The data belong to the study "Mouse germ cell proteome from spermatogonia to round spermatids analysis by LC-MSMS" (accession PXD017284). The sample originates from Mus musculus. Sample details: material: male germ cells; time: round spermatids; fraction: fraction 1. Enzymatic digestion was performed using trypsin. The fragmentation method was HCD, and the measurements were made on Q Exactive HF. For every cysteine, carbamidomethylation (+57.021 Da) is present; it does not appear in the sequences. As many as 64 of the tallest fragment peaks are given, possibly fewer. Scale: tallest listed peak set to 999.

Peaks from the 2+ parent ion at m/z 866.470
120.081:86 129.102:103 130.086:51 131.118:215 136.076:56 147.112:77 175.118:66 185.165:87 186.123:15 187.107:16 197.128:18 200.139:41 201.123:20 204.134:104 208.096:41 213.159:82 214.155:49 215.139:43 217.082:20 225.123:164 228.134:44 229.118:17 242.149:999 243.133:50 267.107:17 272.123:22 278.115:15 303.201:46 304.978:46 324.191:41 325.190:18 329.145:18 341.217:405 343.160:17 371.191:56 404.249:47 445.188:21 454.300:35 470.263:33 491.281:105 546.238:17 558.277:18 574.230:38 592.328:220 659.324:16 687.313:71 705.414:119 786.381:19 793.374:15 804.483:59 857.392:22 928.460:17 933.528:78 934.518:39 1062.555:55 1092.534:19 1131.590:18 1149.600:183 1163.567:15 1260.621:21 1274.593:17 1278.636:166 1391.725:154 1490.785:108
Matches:
- LQVLESEEVITSTVGK, 99%
Mods: none; Elemental formula: C75H130N18O28; Calculated monoisotopic mass: 1730.9302 Da; Bonds covered: 14 of 15; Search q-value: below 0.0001; Species: Mus musculus; Measured neutral mass: 1730.925 Da; Residues the ladder does not order: L1-Q2
Peak assignments:
120.081 86 ?
129.102 103 y1-18
130.086 51 y1-17
131.118 215 ?
136.076 56 ?
147.112 77 y1
175.118 66 ?
185.165 87 VL-28 internal
186.123 15 y2-18
187.107 16 y2-17
197.128 18 IT-18 internal
200.139 41 QV-28 internal
201.123 20 TV internal
204.134 104 y2
208.096 41 ?
213.159 82 VL internal
214.155 49 a2
215.139 43 IT internal
217.082 20 ES internal
225.123 164 b2-17
228.134 44 QV internal
229.118 17 EV internal
242.149 999 b2
243.133 50 LE internal
267.107 17 ?
272.123 22 ?
278.115 15 ?
303.201 46 y3
304.978 46 ?
324.191 41 b3-17
325.190 18 ?
329.145 18 ?
341.217 405 b3
343.160 17 ?
371.191 56 ?
404.249 47 y4
445.188 21 SEEV internal
454.300 35 b4
470.263 33 QVLE internal
491.281 105 y5
546.238 17 ?
558.277 18 ?
574.230 38 ?
592.328 220 y6
659.324 16 ?
687.313 71 ?
705.414 119 y7
786.381 19 ?
793.374 15 ?
804.483 59 y8
857.392 22 ?
928.460 17 b8
933.528 78 y9
934.518 39 ?
1062.555 55 y10
1092.534 19 ?
1131.590 18 y11-18
1149.600 183 y11
1163.567 15 ?
1260.621 21 y12-18
1274.593 17 ?
1278.636 166 y12
1391.725 154 y13
1490.785 108 y14